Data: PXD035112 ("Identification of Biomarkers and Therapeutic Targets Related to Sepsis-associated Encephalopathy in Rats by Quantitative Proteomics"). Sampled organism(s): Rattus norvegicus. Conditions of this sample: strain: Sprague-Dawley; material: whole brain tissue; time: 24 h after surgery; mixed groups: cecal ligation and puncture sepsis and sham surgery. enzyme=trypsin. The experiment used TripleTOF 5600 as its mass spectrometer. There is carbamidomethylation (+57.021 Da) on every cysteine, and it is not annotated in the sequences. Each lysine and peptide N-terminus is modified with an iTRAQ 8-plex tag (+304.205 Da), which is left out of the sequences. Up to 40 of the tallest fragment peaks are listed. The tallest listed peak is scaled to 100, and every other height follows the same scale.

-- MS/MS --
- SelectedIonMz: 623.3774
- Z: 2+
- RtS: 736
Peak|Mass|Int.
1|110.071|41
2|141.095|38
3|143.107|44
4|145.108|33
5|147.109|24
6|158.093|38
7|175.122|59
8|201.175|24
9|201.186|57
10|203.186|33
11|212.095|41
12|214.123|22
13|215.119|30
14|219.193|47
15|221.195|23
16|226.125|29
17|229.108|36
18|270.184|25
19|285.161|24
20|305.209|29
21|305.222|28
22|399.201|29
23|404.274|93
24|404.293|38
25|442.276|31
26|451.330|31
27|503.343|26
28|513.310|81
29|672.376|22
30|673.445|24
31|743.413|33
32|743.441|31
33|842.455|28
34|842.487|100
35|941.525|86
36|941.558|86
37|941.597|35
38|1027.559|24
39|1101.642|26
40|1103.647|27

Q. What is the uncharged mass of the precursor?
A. 1244.740 Da, the result of (m/z minus 1.00728) times 2.

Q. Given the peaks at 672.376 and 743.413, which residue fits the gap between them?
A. Gap: 71.037 | Match: alanine (A) | Residue mass: 71.037

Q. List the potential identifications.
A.
  VVAVNNIGR | confident, 99%

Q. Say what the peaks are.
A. 175.122 y(1) | 672.376 y(6) | 743.413 y(7) | 842.487 y(8) | 404.274 b(1) | 503.343 b(2) | 673.445 b(4) | 158.093 y(1)-17 | 305.209 cleaved tag

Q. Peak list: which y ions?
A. y1, y6, y7 and y8.

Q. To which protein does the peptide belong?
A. protein-tyrosine-phosphatase (Ptprd, A0ABK0LD14), residues 396 to 404.

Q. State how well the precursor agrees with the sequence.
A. Against the calculated m/z of 623.3827, the error is -8.4 ppm.